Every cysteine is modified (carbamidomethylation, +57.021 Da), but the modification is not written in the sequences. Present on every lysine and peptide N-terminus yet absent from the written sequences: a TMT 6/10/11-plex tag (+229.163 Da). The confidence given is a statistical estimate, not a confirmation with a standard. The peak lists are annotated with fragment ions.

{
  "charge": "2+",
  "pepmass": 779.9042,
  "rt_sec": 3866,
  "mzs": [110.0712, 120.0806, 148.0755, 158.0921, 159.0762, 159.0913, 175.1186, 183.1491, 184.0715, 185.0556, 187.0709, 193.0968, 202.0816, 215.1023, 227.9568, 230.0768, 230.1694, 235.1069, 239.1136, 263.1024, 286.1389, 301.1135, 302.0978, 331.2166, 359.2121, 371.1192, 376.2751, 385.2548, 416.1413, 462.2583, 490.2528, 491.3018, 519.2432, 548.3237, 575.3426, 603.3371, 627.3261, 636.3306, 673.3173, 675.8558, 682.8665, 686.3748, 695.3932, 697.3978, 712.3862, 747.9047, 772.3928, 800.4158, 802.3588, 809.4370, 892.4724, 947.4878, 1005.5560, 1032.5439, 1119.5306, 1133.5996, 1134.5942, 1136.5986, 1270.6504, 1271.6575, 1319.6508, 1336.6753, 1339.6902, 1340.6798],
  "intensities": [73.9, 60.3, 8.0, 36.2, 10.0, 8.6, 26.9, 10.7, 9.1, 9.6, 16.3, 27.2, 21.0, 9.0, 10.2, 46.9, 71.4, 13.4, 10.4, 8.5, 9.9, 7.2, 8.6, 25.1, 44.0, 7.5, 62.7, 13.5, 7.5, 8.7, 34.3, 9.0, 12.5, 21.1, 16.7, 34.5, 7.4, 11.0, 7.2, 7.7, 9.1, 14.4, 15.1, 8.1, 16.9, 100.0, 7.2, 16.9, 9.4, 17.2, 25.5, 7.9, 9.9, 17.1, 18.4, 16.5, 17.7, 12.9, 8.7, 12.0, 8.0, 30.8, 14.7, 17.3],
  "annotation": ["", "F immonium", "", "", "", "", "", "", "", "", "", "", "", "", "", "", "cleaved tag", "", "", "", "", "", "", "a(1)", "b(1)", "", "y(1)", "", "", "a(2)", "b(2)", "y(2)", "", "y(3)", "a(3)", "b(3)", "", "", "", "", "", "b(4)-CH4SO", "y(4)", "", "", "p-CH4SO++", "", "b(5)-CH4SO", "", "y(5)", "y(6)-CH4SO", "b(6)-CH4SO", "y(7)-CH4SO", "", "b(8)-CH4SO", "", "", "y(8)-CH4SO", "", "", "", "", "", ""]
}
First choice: EMLM(ox)NFGDK (confidence 99%)
Modified residues: oxidation on M4
Molecular formula: C62[13C]8H113N13[15N]2O20S2
Precursor mass error: +0.1 ppm
Share of listed intensity explained: 49%
Cleavages seen: 8 of 8
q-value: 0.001
Measured neutral mass: 1557.794 Da

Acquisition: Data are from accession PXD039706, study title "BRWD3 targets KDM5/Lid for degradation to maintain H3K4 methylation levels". The sample was sourced from Drosophila melanogaster. 18-24 h embryos lysed in NP40 buffer; anti-HA magnetic bead IP; methanol/chloroform precipitation, trypsin digestion, TMT10plex labelling, pooled; MudPIT (C18/SCX) nanoLC-MS/MS with data-dependent HCD on Orbitrap. The sample was digested using trypsin. Precursors were fragmented using HCD; instrument: Orbitrap Fusion.